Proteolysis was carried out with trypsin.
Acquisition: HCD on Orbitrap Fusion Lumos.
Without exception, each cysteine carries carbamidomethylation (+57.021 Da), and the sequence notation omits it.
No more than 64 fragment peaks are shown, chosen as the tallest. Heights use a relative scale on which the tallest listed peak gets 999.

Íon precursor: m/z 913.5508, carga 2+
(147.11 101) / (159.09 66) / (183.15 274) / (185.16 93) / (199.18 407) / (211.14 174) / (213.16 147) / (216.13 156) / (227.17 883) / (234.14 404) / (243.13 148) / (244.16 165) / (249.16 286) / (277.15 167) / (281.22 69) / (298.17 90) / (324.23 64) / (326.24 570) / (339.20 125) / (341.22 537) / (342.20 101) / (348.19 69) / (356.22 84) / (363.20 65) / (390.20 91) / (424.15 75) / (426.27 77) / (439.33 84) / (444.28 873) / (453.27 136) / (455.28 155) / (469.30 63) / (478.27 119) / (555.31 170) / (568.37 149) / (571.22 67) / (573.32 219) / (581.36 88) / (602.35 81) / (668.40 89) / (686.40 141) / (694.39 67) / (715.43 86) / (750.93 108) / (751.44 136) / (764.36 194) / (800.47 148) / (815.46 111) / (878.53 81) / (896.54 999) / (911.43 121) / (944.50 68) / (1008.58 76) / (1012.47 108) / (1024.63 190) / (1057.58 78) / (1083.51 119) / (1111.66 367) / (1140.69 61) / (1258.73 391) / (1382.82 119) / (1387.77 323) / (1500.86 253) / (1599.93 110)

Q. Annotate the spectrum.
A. [(147.11, "y1"), (183.15, "int. PI-CO"), (185.16, "int. LV-CO"), (199.18, "a2"), (211.14, "int. PI"), (213.16, "int. LV"), (216.13, "y2-H2O"), (227.17, "b2"), (234.14, "y2"), (243.13, "int. LE"), (298.17, "int. PLS"), (324.23, "int. PII"), (326.24, "b3"), (342.20, "int. VLE"), (356.22, "int. IIE"), (363.20, "int. FSK"), (390.20, "int. LEF"), (426.27, "y4-H2O"), (439.33, "b4"), (444.28, "y4"), (453.27, "int. PIIE"), (455.28, "int. LVLE"), (555.31, "y5-H2O"), (568.37, "b5"), (573.32, "y5"), (668.40, "y6-H2O"), (686.40, "y6"), (694.39, "y12^2"), (715.43, "b6"), (750.93, "y13^2"), (751.44, "y13^2+i"), (800.47, "y14^2"), (878.53, "y8-H2O"), (896.54, "y8"), (1024.63, "y9"), (1111.66, "y10"), (1140.69, "b10"), (1258.73, "y11"), (1382.82, "b12"), (1387.77, "y12"), (1500.86, "y13"), (1599.93, "y14")]

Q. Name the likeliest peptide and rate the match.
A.
* LLVLEFSKPIIEPLSK, probability 0.99